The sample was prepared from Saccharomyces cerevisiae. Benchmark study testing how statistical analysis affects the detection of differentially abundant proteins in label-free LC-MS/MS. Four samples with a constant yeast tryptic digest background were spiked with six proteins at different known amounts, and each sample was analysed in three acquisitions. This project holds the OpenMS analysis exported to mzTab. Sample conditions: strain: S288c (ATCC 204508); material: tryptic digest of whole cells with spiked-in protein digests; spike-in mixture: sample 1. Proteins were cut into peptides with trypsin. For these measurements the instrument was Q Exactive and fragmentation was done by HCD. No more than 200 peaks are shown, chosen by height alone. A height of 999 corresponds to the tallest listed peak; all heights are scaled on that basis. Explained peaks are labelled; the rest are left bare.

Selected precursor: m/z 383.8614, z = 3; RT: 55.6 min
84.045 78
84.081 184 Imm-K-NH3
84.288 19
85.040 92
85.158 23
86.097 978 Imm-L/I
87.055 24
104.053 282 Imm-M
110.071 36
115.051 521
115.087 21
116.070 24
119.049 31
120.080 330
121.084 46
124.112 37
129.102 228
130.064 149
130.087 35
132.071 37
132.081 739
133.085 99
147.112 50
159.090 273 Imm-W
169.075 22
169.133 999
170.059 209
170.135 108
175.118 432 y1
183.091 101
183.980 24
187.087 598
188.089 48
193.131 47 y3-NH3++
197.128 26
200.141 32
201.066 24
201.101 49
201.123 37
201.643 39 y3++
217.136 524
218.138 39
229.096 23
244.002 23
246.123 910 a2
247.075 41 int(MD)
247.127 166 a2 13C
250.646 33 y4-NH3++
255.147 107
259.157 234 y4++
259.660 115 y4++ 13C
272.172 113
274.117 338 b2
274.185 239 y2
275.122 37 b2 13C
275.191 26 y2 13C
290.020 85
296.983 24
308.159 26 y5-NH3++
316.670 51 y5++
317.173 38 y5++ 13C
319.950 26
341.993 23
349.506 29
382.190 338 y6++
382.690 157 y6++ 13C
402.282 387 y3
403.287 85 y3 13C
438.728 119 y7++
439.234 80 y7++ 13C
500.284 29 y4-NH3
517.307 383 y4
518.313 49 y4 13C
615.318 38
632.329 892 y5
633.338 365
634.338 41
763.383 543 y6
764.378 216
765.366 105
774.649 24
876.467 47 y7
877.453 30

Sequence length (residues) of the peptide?
The peptide has 9 residues.

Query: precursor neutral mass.
From (m/z − 1.00728) × 3 we get 1148.562 Da.

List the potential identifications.
SWLMDDKVR
Match probability: 0.99
Not ruled out: -

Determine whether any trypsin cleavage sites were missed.
Missed cleavage count: 1; located after K7.

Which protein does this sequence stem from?
Eukaryotic translation initiation factor 3 subunit B (PRT1, P06103), residues 191 to 199.

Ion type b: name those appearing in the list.
b2.